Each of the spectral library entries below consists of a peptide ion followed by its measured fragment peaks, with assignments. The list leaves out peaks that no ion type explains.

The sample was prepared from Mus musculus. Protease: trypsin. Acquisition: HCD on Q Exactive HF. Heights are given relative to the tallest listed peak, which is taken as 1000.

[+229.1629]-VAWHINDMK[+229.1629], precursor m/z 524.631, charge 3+
(159.0917, 170) imm(W);
(202.0823, 16) int(ND-CO);
(223.1553, 89) int(HI-CO);
(228.1344, 21) int(IN);
(230.0770, 48) int(ND);
(230.1703, 885) cleaved tag;
(251.1501, 69) int(HI);
(296.1506, 56) int(WH-CO);
(301.2435, 216) a1+;
(324.1452, 24) int(WH);
(329.2379, 553) b1+;
(362.2103, 106) b4++;
(372.2804, 127) a2+;
(376.2752, 393) y1+;
(395.1818, 15) int(AWH);
(400.2751, 1000) b2+;
(475.7736, 20) b6++;
(507.3161, 632) y2+;
(533.2875, 23) b7++;
(558.3600, 295) a3+;
(586.3550, 635) b3+;
(622.3426, 215) y3+;
(695.4200, 162) a4+;
(719.3591, 85) y4-NH3+;
(723.4147, 141) b4+;
(736.3868, 397) y4+;
(849.4703, 103) y5+
Probability correct: 99%

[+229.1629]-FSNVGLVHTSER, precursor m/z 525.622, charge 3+
(120.0812, 55) imm(F);
(158.0926, 77) y1-NH3+;
(171.0766, 29) int(TS-H2O);
(175.1192, 421) y1+;
(189.0871, 37) int(TS);
(209.1400, 45) int(VH-CO);
(211.1192, 29) int(HT-CO);
(217.0821, 45) int(SE);
(221.1036, 52) int(HT-H2O);
(230.1705, 204) cleaved tag;
(237.1348, 171) int(VH);
(239.1141, 213) int(HT);
(287.1350, 49) y2-NH3+;
(304.1617, 47) y2+;
(306.1485, 80) y5-H2O++;
(315.1539, 89) y5++;
(338.1822, 38) int(VHT);
(349.2434, 82) a1+;
(374.1671, 36) y3-NH3+;
(377.2385, 198) b1+;
(391.1936, 161) y3+;
(436.2756, 44) a2+;
(446.2604, 69) b2-H2O+;
(455.1886, 36) int(HTSE);
(464.2709, 279) b2+;
(474.2312, 50) y4-H2O+;
(475.2150, 44) y4-NH3+;
(492.2415, 452) y4+;
(550.3193, 229) a3+;
(560.3033, 57) b3-H2O+;
(578.3143, 1000) b3+;
(611.2905, 83) y5-H2O+;
(612.2719, 48) y5-NH3+;
(629.3005, 431) y5+;
(649.3881, 166) a4+;
(677.3828, 206) b4+;
(717.3761, 45) b5-NH3+;
(728.3694, 174) y6+;
(734.4042, 831) b5+;
(819.4932, 166) a6+;
(841.4528, 30) y7+;
(847.4885, 197) b6+;
(898.4743, 100) y8+;
(946.5538, 28) b7+
Probability correct: 99%

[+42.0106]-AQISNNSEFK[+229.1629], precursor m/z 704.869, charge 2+
(214.1188, 78) a2+;
(230.1702, 809) cleaved tag;
(242.1135, 1000) b2+;
(311.1714, 51) int(QIS-H2O);
(329.1830, 35) int(QIS);
(355.1980, 50) b3+;
(376.2750, 584) y1+;
(523.3433, 391) y2+;
(634.3768, 45) y3-H2O+;
(652.3873, 87) y3+;
(739.4199, 61) y4+;
(853.4620, 51) y5+;
(950.4767, 48) y6-NH3+
Probability correct: 99%

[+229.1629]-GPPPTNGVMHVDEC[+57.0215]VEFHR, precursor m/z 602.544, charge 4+
(120.0810, 48) imm(F);
(133.0430, 35) imm(C(cam));
(158.0923, 28) y1-NH3+;
(172.0717, 37) int(NG);
(175.1190, 199) y1+;
(209.1397, 80) int(HV-CO);
(230.1703, 196) cleaved tag;
(237.1346, 60) int(HV);
(241.1117, 42) int(MH-CO);
(259.1967, 57) a1+;
(269.1064, 107) int(MH);
(271.1399, 48) int(NGV);
(273.1192, 32) int(TNG);
(285.1344, 45) int(FH);
(287.1913, 1000) b1+;
(295.1510, 43) y2-NH3+;
(312.1777, 52) y2+;
(352.1612, 31) int(HVD);
(368.1745, 43) int(VMH);
(384.2440, 361) b2+;
(442.2197, 22) y3-NH3+;
(453.3021, 22) a3+;
(459.2460, 142) y3+;
(570.2785, 26) y4-H2O+;
(588.2886, 95) y4+;
(661.3860, 20) b5-H2O+;
(687.3571, 40) y5+;
(847.3885, 46) y6+;
(850.4630, 24) b7+;
(958.4195, 21) y7-H2O+;
(976.4299, 71) y7+;
(1080.5696, 24) b9+;
(1091.4569, 117) y8+;
(1190.5258, 80) y9+;
(1327.5834, 35) y10+;
(1458.6260, 21) y11+
Probability correct: 99%